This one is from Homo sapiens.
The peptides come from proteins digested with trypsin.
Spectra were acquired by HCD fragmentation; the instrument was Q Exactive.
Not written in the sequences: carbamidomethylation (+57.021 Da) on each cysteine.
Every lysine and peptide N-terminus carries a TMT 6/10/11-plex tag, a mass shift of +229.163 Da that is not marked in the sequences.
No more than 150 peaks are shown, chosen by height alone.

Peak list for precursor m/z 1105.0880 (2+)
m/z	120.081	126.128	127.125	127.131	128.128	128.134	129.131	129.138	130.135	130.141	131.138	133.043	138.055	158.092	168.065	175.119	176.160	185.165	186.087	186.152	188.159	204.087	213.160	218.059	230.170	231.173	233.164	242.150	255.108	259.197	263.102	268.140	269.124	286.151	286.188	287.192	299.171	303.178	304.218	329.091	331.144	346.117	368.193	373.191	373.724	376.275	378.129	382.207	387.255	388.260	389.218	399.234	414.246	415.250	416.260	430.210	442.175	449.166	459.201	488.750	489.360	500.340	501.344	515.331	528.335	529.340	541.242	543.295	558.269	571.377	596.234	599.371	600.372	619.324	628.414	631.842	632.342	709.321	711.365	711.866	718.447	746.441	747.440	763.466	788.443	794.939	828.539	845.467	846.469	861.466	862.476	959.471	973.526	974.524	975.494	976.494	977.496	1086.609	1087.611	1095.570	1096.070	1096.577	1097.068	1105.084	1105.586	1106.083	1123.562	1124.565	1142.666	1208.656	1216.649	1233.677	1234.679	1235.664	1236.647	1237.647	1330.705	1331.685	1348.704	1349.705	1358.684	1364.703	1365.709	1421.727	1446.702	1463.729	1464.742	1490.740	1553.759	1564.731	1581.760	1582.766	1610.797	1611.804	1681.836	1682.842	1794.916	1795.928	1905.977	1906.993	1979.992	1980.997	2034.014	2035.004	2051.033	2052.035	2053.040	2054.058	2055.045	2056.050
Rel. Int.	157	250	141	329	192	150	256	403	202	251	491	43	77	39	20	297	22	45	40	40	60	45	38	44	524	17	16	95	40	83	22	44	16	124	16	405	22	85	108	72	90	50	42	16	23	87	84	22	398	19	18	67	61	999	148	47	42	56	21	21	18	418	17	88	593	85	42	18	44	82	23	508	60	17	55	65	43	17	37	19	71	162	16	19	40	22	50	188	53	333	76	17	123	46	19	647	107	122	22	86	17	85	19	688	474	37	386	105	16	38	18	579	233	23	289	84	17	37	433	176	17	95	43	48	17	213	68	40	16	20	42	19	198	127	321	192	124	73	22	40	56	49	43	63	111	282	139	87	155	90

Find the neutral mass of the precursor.
A neutral mass of 2208.161 Da follows from (m/z − 1.00728) × 2.

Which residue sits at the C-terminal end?
Arginine, R.

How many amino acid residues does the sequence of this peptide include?
17 residues in total.

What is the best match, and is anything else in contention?
GQIAFDDFIQGCIVLQR, confident

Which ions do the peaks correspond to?
- 175.119: y1
- 303.178: y2
- 416.260: y3
- 515.331: y4
- 628.414: y5
- 788.443: y6
- 845.467: y7
- 973.526: y8
- 1086.609: y9
- 1233.677: y10
- 1348.704: y11
- 1463.729: y12
- 1610.797: y13
- 1681.836: y14
- 1794.916: y15
- 287.192: b1
- 415.250: b2
- 528.335: b3
- 599.371: b4
- 746.441: b5
- 861.466: b6
- 976.494: b7
- 1123.562: b8
- 1236.647: b9
- 1364.703: b10
- 1421.727: b11
- 1581.760: b12
- 1906.993: b15
- 158.092: y1-NH3
- 286.151: y2-NH3
- 399.234: y3-NH3
- 1216.649: y10-NH3
- 1330.705: y11-H2O
- 1331.685: y11-NH3
- 1446.702: y12-NH3
- 959.471: b7-NH3
- 1564.731: b12-NH3
- 259.197: a1
- 387.255: a2
- 500.340: a3
- 571.377: a4
- 718.447: a5
- 1095.570: a8
- 1208.656: a9
- 1553.759: a12
- 1105.084: p^2
- 185.165: internal IV-CO
- 186.087: internal QG
- 213.160: internal IV
- 218.059: internal GC
- 242.150: internal QI
- 263.102: internal FD
- 299.171: internal IQG
- 331.144: internal GCI
- 346.117: internal QGC
- 373.191: internal CIV
- 378.129: internal FDD
- 389.218: internal FIQ
- 430.210: internal GCIV
- 449.166: internal AFDD
- 459.201: internal IQGC
- 120.081: imm F
- 133.043: imm C(cam)
- 230.170: intact tag
- 126.128: tag reporter
- 127.125: tag reporter
- 127.131: tag reporter
- 128.128: tag reporter
- 128.134: tag reporter
- 129.131: tag reporter
- 129.138: tag reporter
- 130.135: tag reporter
- 130.141: tag reporter
- 131.138: tag reporter
- 231.173: intact tag iso1
- 388.260: a2 iso1
- 501.344: a3 iso1
- 529.340: b3 iso1
- 600.372: b4 iso1
- 747.440: b5 iso1
- 846.469: y7 iso1
- 862.476: b6 iso1
- 974.524: y8 iso1
- 977.496: b7 iso1
- 1087.611: y9 iso1
- 1096.577: a8 iso1
- 1105.586: p^2 iso1
- 1106.083: p^2 iso2
- 1124.565: b8 iso1
- 1234.679: y10 iso1
- 1237.647: b9 iso1
- 1349.705: y11 iso1
- 1365.709: b10 iso1
- 1464.742: y12 iso1
- 1582.766: b12 iso1
- 1611.804: y13 iso1
- 1682.842: y14 iso1
- 1795.928: y15 iso1

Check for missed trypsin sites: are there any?
The peptide contains none.